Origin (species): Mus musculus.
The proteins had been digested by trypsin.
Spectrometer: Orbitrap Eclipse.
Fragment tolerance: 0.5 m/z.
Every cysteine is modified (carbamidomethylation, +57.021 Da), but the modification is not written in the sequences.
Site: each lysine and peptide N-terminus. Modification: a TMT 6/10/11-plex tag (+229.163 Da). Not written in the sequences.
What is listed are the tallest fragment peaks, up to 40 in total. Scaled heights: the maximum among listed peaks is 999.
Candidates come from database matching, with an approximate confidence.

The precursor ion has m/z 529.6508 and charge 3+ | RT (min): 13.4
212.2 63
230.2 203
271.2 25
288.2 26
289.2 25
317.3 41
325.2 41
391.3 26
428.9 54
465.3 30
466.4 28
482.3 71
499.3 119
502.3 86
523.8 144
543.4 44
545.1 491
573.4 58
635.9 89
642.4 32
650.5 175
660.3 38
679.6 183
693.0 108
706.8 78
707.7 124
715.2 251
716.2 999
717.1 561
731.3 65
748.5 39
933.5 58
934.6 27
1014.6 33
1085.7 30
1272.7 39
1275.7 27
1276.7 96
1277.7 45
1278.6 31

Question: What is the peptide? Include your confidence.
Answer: SGQASAKPNLR
Match confidence: 0.99

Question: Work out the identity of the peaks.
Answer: 271.2 is y2-NH3, 288.2 is y2, 317.3 is b1, 428.9 is y5++, 482.3 is y4-NH3, 499.3 is y4, 502.3 is b3, 523.8 is precursor-H2O+++, 543.4 is y8++, 545.1 is b7++, 573.4 is b4, 635.9 is y10++, 642.4 is b5-H2O, 650.5 is b9++, 660.3 is b5, 706.8 is b10++, 731.3 is b6, 1014.6 is y7, 1085.7 is y8